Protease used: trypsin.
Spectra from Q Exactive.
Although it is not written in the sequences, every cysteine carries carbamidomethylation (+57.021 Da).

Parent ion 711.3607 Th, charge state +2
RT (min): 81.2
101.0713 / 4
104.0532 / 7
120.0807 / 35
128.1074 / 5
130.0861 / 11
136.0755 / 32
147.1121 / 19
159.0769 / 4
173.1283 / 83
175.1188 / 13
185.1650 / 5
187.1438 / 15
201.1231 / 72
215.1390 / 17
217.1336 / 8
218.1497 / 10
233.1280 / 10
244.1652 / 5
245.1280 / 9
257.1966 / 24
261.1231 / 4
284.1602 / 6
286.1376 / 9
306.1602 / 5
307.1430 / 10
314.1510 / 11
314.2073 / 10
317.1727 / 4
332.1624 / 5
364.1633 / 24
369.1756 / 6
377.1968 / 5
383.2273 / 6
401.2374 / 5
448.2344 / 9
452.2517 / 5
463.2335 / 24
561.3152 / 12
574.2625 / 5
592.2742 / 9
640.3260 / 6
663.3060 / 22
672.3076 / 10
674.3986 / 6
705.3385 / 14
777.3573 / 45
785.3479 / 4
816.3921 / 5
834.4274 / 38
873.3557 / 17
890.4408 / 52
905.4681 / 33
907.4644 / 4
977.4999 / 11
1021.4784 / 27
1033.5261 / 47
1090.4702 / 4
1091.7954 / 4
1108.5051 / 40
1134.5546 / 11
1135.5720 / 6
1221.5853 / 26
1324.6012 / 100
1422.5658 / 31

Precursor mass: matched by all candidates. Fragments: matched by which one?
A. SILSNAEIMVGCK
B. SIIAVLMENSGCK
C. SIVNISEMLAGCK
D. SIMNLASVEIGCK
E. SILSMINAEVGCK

SILSMINAEVGCK, listed as E. Tally of matched b and y ions: 10 for A, 7 for B, 5 for C, 6 for D and 15 for E.

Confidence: 99%
Marked peaks:
147.11	y1
307.14	y2
364.16	y3
463.23	y4
592.27	y5
663.31	y6
332.16	y6^2+
777.36	y7
890.44	y8
1021.48	y9
1108.51	y10
1221.59	y11
201.12	b2
314.21	b3
401.24	b4
130.09	y1-NH3
574.26	y5-H2O
383.23	b4-H2O
173.13	a2
286.14	EVG internal
104.05	M immonium